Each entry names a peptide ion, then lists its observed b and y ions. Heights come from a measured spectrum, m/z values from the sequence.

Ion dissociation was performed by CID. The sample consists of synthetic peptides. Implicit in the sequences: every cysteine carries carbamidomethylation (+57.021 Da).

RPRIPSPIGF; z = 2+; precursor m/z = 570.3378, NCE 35
166.086, 9% = y1
223.108, 22% = y2
254.161, 47% = b2
336.192, 12% = y3
354.219, 12% = b6++
402.746, 12% = b7++
410.262, 16% = b3
433.245, 50% = y4
443.761, 6% = y8++
459.288, 56% = b8++
487.798, 100% = b9++
492.287, 6% = y9++
520.277, 12% = y5
523.346, 19% = b4
617.329, 28% = y6
707.431, 3% = b6
730.413, 22% = y7
886.515, 53% = y8
974.589, 9% = b9
983.567, 75% = y9

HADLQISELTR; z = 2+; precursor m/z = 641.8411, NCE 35
209.103, 25% = b2
276.167, 2% = y2
324.130, 15% = b3
389.251, 11% = y3
437.214, 14% = b4
518.293, 6% = y4
537.793, 2% = y9++
565.273, 20% = b5
605.325, 35% = y5
678.357, 18% = b6
718.409, 96% = y6
765.389, 2% = b7
846.468, 36% = y7
894.432, 7% = b8
959.552, 41% = y8
1007.516, 6% = b9
1074.579, 100% = y9
1108.563, 4% = b10
1145.616, 35% = y10

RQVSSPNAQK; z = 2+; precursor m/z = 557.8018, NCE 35
275.171, 19% = y2
322.672, 22% = y6++
384.235, 38% = b3
385.201, 19% = b7++
420.720, 22% = b8++
460.251, 30% = y4
471.267, 24% = b4
479.751, 100% = y9++
484.749, 8% = b9++
644.336, 11% = y6
731.368, 11% = y7
769.395, 43% = b7
830.437, 8% = y8
840.432, 51% = b8
958.495, 16% = y9
968.491, 70% = b9

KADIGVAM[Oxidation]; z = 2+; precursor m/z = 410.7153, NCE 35
166.053, 40% = y1
200.139, 2% = b2
237.090, 80% = y2
315.166, 6% = b3
328.192, 2% = b7++
336.159, 5% = y3
393.180, 32% = y4
428.250, 28% = b4
485.272, 4% = b5
506.264, 6% = y5
584.340, 100% = b6
621.291, 4% = y6
655.377, 68% = b7